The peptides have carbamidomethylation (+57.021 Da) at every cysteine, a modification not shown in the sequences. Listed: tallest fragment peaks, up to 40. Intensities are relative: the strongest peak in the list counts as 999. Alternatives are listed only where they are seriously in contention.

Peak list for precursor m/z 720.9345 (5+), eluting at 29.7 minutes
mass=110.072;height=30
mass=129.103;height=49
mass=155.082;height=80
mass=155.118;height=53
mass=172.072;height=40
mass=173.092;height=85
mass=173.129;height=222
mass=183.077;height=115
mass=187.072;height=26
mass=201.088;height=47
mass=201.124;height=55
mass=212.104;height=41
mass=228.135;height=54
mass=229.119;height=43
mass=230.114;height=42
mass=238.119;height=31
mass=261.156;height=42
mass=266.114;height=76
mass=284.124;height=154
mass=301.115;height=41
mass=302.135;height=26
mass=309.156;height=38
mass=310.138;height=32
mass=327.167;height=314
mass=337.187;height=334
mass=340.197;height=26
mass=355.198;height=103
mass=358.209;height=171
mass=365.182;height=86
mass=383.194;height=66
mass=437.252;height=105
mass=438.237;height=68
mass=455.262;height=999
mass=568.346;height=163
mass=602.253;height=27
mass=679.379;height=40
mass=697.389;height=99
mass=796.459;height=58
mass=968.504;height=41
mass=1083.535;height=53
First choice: EATVNGEENGAHEINNHSKPM[Oxidation]EIDGDVEIPPNK
Conf.: highly likely, 90%
Mods: oxidation on M21 | Molecular formula: C149H234N44O58S | Calculated monoisotopic mass: 3599.6434 Da | Error: -2.0 ppm | Cleavages seen: 10 of 32 | From protein: F-box-like/WD repeat-containing protein TBL1Y (TBL1Y, Q9BQ87) | Stretches of unproven order: E1-A2, V4-I23, G25-D26, N32-K33
Assignments: 455.262 (y4); 173.129 (int(TV-CO)); 358.209 (y3); 568.346 (y5); 284.124 (b3-H2O); 183.077 (b2-H2O); 437.252 (y4-H2O); 697.389 (y6); 173.092 (a2); 438.237 (y4-NH3); 383.194 (b4-H2O); 796.459 (y7); 201.124 (int(TV)); 228.135 (y4(2+)); 1083.535 (y10); 129.103 (y1-H2O); 201.088 (b2); 229.119 (int(ID)); 261.156 (y2); 212.104 (int(PN)); 301.115 (int(NGE)); 968.504 (y9); 679.379 (y6-H2O); 172.072 (int(NG)); 309.156 (int(PPN)); 110.072 (imm(H)); 602.253 (int(PM[Oxidation]EID)); 187.072 (int(GE)); 340.197 (y6-H2O(2+)); 302.135 (b3)

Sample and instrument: organism=Homo sapiens. The peptides result from digestion with trypsin. Ions fragmented via HCD.